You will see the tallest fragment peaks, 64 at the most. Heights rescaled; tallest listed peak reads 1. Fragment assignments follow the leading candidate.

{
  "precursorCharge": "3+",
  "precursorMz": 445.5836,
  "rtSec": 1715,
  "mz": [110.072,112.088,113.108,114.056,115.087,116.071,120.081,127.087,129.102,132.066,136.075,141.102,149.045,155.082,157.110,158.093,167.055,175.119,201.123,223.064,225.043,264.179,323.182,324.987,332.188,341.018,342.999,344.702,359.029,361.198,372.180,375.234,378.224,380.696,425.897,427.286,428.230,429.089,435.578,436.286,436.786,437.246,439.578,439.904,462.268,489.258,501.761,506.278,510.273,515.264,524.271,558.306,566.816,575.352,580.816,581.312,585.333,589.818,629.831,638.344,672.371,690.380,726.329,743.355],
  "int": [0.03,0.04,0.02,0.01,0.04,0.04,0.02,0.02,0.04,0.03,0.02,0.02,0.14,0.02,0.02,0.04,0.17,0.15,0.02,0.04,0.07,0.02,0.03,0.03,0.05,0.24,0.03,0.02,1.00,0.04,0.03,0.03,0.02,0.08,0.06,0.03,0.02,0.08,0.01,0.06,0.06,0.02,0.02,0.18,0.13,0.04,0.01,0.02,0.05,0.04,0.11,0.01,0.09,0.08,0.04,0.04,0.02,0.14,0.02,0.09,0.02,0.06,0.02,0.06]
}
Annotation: 175.119 is y1; 375.234 is y3; 462.268 is y4; 575.352 is y5; 690.380 is y6; 589.818 is y10++; 361.198 is b3; 489.258 is b4; 323.182 is b5++; 380.696 is b6++; 524.271 is b9++; 580.816 is b10++; 157.110 is y1-H2O; 158.093 is y1-NH3; 672.371 is y6-H2O; 743.355 is b6-NH3; 372.180 is b6-NH3++; 428.230 is b7-H2O++; 515.264 is b9-H2O++; 439.578 is precursor-H2O+++; 439.904 is precursor-NH3+++; 112.088 is imm R-NH3; 120.081 is imm F; 581.312 is b10++ iso1
What it could be: {"RGFQRDLSSLR": "99%"}
Modifications: none
Monoisotopic mass: 1333.7215 Da
Error: +5.6 ppm
Share of listed intensity explained: 34%
Measured neutral mass: 1333.729 Da
Order not shown by the fragments: G2-F3

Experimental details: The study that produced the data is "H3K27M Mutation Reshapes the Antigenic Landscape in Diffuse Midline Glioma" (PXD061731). The sample comes from Homo sapiens. Cell pellets lysed in CHAPS buffer; HLA-I complexes immunoprecipitated with W6/32 on magnetic protein A beads; acid elution, C18 cleanup, stepwise acetonitrile fractions pooled into three pools; nanoLC C18 90-min gradient, Orbitrap Exploris 480 DDA, HCD. Recorded for this sample: strain: BT245; material: cells; genotype: H3K27M knockout (mutant H3F3A allele disrupted); health: diffuse midline glioma, H3K27-altered; treatment: untreated; medium: tumour stem medium; extract: HLA class I immunoprecipitation (W6/32). Protease digestion: not performed. Spectra were acquired by HCD fragmentation; the instrument was Orbitrap Exploris 480.